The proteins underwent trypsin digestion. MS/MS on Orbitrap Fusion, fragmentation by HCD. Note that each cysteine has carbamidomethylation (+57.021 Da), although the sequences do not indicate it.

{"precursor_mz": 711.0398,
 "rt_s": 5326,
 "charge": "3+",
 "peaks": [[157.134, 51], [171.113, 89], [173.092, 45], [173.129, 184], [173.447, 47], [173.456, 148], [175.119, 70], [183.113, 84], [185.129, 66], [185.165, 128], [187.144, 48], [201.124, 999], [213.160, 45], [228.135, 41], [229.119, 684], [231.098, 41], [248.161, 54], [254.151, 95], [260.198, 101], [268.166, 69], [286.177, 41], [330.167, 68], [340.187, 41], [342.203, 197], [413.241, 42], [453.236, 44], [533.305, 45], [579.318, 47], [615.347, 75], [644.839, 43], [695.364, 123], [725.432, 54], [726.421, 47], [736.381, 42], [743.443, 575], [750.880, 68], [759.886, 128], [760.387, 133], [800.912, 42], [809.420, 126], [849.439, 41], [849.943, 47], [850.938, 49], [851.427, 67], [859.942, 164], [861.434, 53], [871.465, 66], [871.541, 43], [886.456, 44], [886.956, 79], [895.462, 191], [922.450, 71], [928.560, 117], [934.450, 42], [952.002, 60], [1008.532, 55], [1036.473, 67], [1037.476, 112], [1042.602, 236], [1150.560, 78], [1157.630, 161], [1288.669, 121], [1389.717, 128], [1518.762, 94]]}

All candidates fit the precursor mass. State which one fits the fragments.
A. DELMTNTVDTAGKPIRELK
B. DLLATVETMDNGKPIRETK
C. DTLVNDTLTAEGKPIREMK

Option B.

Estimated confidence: almost certain
Identified fragments: 157.13 -> internal LA-CO; 173.09 -> internal AT; 185.13 -> internal LA; 201.12 -> a(2); 229.12 -> b(2); 231.10 -> internal ET; 248.16 -> y(2); 268.17 -> internal LAT-H2O; 286.18 -> internal LAT; 330.17 -> internal TVE; 342.20 -> b(3); 413.24 -> b(4); 533.31 -> y(4); 579.32 -> y(10) 2+; 644.84 -> y(11) 2+; 695.36 -> y(12) 2+; 725.43 -> y(6)-H2O; 726.42 -> y(6)-NH3; 743.44 -> y(6); 750.88 -> y(13)-H2O 2+; 759.89 -> y(13) 2+; 760.39 -> y(13) 2+ 13C; 800.91 -> y(14)-NH3 2+; 809.42 -> y(14) 2+; 850.94 -> y(15)-H2O 2+; 851.43 -> y(15)-NH3 2+; 859.94 -> y(15) 2+; 871.54 -> y(7); 886.46 -> y(16)-H2O 2+; 886.96 -> y(16)-NH3 2+; 895.46 -> y(16) 2+; 928.56 -> y(8); 952.00 -> y(17) 2+; 1042.60 -> y(9); 1157.63 -> y(10); 1288.67 -> y(11); 1389.72 -> y(12); 1518.76 -> y(13)